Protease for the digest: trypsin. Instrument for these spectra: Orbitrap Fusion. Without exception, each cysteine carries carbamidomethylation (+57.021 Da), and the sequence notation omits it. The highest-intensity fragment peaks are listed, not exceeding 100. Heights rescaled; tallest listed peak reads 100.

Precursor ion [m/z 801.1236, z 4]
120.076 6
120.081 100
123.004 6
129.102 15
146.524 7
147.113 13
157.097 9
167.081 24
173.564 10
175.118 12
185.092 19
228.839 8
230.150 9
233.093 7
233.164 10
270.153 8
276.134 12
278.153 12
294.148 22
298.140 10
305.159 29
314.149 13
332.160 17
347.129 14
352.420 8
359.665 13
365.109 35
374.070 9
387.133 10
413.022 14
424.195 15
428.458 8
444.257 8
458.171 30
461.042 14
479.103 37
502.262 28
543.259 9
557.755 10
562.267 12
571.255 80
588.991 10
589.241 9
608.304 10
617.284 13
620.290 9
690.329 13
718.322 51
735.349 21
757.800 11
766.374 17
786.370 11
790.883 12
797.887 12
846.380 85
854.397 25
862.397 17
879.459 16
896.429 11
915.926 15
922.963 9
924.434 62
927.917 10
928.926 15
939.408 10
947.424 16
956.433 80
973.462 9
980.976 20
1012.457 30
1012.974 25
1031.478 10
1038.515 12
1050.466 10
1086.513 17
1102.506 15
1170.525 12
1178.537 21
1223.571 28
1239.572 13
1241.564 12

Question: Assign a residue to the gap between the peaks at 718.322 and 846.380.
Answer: gap=128.058; residue=glutamine (Q); residue mass=128.059

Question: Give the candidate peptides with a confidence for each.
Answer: CPEALFQPSFLGMEANGIHETTYNSIM[Oxidation]K
Chance of being right: 0.99

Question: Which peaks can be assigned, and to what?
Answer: imm(F) (120.081) | b7 (846.380) | y17++ (956.433) | b5 (571.255) | y17-CH4SO++ (924.434) | b6 (718.322) | b4 (458.171) | b9-H2O (1012.457) | int(PSFLG) (502.262) | y7-H2O (854.397) | y18++ (1012.974) | int(PS-H2O) (167.081) | y2 (294.148) | y21++ (1178.537) | y18-CH4SO++ (980.976) | int(PS) (185.092) | int(PSF) (332.160) | y15++ (862.397) | y19++ (1086.513) | y17-H2O++ (947.424) | y1-H2O (129.102) | y9 (1102.506) | a6 (690.329) | y1 (147.113) | int(PSF-H2O) (314.149) | y10 (1239.572) | int(FQ) (276.134) | y9-CH4SO (1038.515) | y14++ (797.887) | y5 (608.304) | int(PEA) (298.140) | b3 (387.133) | y16++ (927.917) | y8 (973.462) | y10++ (620.290) | y2-CH4SO (230.150) | int(PS-CO) (157.097) | a5 (543.259)

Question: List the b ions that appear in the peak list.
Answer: b3, b4, b5, b6 and b7.

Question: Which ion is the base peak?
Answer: What appears at m/z 120.081 is imm(F), namely the immonium ion of phenylalanine.

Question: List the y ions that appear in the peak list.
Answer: y1, y2, y5, y8, y9, y10, y14, y15, y16, y17, y18, y19 and y21.

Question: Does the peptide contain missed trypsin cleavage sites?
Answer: Missed cleavages: none.